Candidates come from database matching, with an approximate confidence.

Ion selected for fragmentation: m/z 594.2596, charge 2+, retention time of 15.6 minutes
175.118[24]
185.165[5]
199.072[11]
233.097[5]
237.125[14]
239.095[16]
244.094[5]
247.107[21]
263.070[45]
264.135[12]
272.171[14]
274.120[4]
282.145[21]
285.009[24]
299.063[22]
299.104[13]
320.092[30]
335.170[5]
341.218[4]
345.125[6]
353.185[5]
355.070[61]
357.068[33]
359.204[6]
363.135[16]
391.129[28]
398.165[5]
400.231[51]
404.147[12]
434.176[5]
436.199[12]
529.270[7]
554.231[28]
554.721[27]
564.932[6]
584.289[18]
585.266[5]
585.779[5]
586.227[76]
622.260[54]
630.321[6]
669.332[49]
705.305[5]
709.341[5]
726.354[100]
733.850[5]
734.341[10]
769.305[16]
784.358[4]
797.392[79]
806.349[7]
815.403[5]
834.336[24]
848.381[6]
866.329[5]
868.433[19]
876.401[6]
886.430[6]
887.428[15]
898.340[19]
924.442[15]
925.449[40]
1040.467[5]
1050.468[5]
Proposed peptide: M(ox)DGAAGPGDGPAR (prob. 99%)
Formula: C46H74N16O19S
Precursor error: +0.8 ppm
Bond coverage: 8 of 12
Protein's organism: Homo sapiens
Residues whose order the peaks leave open: P7-D9, G10-A12
Matched peaks:
175.118  y1
199.072  b2-CH4SO
244.094  int DGA
263.070  b2
320.092  b3
335.170  y7^2
363.135  a4
391.129  b4
398.165  b5-CH4SO
400.231  y4
669.332  y7
726.354  y8
797.392  y9
868.433  y10
925.449  y11
1040.467  y12

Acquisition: Sampled organism(s): Homo sapiens. A COFRADIC protocol is applied to enrich ubiquitinated peptides from a native human Jurkat cell lysate and map endogenous ubiquitination sites without tagged ubiquitin or remnant antibodies. A single lysate was processed and its COFRADIC fractions were analysed separately by LC-MS/MS. enzyme=trypsin. The data were collected using HCD fragmentation.